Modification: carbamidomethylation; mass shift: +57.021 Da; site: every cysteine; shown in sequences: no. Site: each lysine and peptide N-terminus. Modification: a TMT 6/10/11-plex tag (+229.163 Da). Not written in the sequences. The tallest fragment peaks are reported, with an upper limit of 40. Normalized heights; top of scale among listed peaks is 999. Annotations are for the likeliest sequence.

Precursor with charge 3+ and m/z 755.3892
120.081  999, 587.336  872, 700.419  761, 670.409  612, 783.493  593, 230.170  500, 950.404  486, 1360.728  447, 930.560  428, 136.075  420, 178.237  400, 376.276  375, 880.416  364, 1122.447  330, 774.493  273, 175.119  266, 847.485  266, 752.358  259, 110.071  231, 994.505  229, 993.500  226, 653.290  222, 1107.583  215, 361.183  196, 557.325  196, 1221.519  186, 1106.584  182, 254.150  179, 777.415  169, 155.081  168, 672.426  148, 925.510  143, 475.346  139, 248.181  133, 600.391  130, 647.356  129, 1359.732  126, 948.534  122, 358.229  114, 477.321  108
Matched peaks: 175.119 is y1, 950.404 is y8, 1122.447 is y10, 1221.519 is y11, 557.325 is b4, 670.409 is b5, 783.493 is b6, 930.560 is b7, 120.081 is immonium F, 230.170 is cleaved tag
Best hit: AQGAILFIVGDGDECLNSR
Estimated confidence: probable
Other contenders: nothing close
Molecular formula: C94[13C]4H159N26[15N]O32S
Mass error: -0.5 ppm
Organism: Felis catus
Neutral mass: 2263.146 Da
Order taken from the database: A1-A4, G10-D11, G12-S18

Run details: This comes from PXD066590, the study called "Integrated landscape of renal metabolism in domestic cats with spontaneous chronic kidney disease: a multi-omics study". Sample source (organism): Felis catus. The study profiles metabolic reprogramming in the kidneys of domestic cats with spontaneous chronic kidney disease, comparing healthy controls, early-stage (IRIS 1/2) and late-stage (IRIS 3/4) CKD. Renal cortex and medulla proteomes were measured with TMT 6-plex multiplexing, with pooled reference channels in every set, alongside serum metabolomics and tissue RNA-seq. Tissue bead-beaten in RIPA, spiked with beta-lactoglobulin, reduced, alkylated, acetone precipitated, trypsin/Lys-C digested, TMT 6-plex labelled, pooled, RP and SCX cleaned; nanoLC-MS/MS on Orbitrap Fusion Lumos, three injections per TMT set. Conditions of this sample: material: kidney medulla. Protease for the digest: trypsin. Mass spectrometer used: Orbitrap Fusion Lumos.